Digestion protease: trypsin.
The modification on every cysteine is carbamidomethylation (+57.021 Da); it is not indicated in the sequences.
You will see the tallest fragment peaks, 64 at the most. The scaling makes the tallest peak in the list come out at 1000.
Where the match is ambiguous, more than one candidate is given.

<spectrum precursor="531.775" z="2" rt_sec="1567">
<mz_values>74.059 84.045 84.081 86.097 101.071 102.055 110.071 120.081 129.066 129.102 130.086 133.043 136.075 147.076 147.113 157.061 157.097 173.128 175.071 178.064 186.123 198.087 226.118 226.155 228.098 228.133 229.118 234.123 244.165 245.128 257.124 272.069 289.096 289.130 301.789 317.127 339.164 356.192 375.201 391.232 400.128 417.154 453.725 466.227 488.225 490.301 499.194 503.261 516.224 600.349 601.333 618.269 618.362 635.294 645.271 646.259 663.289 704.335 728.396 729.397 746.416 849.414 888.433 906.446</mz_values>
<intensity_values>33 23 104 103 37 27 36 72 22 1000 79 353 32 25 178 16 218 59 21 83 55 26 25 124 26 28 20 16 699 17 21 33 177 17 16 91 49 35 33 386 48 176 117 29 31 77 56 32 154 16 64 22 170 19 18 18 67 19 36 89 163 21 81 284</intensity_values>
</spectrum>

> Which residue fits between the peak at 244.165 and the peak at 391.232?
The distance between the peaks is 147.067, which fits the residue mass of phenylalanine (F), 147.068.

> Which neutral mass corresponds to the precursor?
That works out to 1061.535 Da: (m/z − 1.00728) × 2.

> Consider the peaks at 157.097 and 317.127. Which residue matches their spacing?
It works out to 160.030, which fits cysteine (C) with carbamidomethylation (residue mass 160.031).

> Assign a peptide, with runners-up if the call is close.
GVCQQVFPK [99%]

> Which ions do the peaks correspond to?
84.045 -> immonium Q-NH3; 84.081 -> immonium K-NH3; 101.071 -> immonium Q; 120.081 -> immonium F; 129.102 -> a2+; 130.086 -> y1-NH3+; 133.043 -> immonium C(cam); 147.113 -> y1+; 157.097 -> b2+; 226.155 -> y2-H2O+; 228.133 -> int. QV; 244.165 -> y2+; 245.128 -> int. FP; 257.124 -> int. QQ; 289.096 -> int. CQ; 289.130 -> a3+; 317.127 -> b3+; 356.192 -> int. QQV; 375.201 -> int. QVF; 391.232 -> y3+; 417.154 -> int. CQQ; 453.725 -> y7++; 490.301 -> y4+; 503.261 -> y8++; 516.224 -> int. VCQQ; 601.333 -> y5-NH3+; 618.362 -> y5+; 729.397 -> y6-NH3+; 746.416 -> y6+; 906.446 -> y7+

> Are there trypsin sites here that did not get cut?
Missed cleavages: none.

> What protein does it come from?
Uncharacterized protein (SMACR_05621, A0A8S8ZN18), residues 523 to 531.

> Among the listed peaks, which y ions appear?
y1, y2, y3, y4, y5, y6, y7 and y8.

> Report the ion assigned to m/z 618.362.
The ion y5+ accounts for m/z 618.362: the last 5 residues (QVFPK), charge 1+.